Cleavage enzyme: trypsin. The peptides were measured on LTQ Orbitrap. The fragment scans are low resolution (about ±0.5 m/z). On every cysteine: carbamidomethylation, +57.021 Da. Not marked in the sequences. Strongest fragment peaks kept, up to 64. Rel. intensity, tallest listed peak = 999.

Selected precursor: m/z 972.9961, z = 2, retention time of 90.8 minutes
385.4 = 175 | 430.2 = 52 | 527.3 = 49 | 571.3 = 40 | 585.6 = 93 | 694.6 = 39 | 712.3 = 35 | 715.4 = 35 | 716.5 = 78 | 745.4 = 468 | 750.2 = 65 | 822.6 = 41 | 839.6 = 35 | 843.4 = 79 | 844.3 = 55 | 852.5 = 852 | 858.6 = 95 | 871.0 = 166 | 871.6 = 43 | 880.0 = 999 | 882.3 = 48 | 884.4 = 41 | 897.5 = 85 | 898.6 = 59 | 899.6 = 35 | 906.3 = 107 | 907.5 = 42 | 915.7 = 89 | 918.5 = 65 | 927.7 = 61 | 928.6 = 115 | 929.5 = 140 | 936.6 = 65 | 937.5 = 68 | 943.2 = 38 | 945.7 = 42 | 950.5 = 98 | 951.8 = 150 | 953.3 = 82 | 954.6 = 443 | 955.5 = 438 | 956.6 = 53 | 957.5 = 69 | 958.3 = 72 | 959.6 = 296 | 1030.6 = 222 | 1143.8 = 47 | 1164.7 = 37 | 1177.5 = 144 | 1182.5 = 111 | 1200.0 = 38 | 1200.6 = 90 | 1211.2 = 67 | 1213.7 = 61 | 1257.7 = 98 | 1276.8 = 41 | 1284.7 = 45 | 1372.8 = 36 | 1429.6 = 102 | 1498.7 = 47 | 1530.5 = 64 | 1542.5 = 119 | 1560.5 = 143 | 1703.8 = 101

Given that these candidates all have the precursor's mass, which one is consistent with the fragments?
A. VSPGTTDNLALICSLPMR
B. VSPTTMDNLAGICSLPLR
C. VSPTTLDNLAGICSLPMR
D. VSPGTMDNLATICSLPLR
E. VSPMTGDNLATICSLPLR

Final answer: E, VSPMTGDNLATICSLPLR.

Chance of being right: 99%
Matched peaks: {"385.4": "y_3", "585.6": "y_5", "745.4": "y_6", "858.6": "y_7", "959.6": "y_8", "1030.6": "y_9", "1143.8": "y_10", "1257.7": "y_11", "1372.8": "y_12", "715.4": "y_13^2+", "880.0": "y_16^2+", "915.7": "b_9", "1200.6": "b_12", "1560.5": "b_15", "871.0": "y_16-18^2+", "897.5": "b_9-18", "1182.5": "b_12-18", "1429.6": "y_13 or b_14-18", "898.6": "b_9-18 iso1"}